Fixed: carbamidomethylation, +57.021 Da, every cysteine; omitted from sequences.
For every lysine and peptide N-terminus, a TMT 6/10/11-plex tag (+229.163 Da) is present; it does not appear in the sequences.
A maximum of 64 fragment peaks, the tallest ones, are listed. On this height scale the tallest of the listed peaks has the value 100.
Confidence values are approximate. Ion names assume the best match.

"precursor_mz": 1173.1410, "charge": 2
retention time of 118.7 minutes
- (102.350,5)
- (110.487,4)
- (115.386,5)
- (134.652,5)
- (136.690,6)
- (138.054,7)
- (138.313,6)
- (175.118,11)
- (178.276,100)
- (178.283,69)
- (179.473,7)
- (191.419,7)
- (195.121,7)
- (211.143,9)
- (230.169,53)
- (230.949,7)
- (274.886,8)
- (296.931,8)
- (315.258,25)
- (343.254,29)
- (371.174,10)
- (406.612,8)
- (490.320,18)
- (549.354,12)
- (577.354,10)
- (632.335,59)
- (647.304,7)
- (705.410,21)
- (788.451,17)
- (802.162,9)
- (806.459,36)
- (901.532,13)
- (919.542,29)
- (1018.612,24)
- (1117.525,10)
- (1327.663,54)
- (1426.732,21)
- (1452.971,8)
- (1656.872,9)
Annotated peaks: 632.335 (y6); 1327.663 (y12); 230.169 (tag ion); 806.459 (b5); 343.254 (b1); 919.542 (b6); 315.258 (a1); 1018.612 (b7); 705.410 (b4); 1426.732 (y13); 490.320 (b2); 788.451 (b5-H2O); 901.532 (b6-H2O); 549.354 (a3); 175.118 (y1); 371.174 (PIC internal); 1117.525 (y10); 577.354 (b3); 211.143 (PI internal)
Top candidate: IFSQTIVPICLPDSGLAER
How sure: 0.99
Precursor error: +0.5 ppm | Source protein: Vitamin K-dependent protein C (PROC, Q28278) | Measured neutral mass: 2344.267 Da | Termini: one end was not made by the enzyme | Order taken from the database: P8-I9, C10-D13, S14-E18

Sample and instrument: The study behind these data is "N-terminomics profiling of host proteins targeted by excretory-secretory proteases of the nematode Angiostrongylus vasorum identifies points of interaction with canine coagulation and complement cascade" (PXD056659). The study covers Canis lupus familiaris and Angiostrongylus vasorum. The study asks which canine blood proteins are cleaved by excretory/secretory proteins (ESP, containing proteases) of the nematode Angiostrongylus vasorum. Plasma and serum from 5 healthy dogs were incubated with ESP or PBS. N-terminal peptides were enriched by TAILS with TMT10plex labelling, so each run holds all 10 samples of one material, injected in technical triplicate. Conditions of this sample: material: serum; health: healthy; tmt channels: Angiostrongylus vasorum ESP-treated and PBS control, 5 dogs each; extract: post-polymer N-terminal peptides (TAILS). The proteins were cleaved with trypsin. The mass spectrometer used was Orbitrap Fusion Lumos, with HCD as the fragmentation method.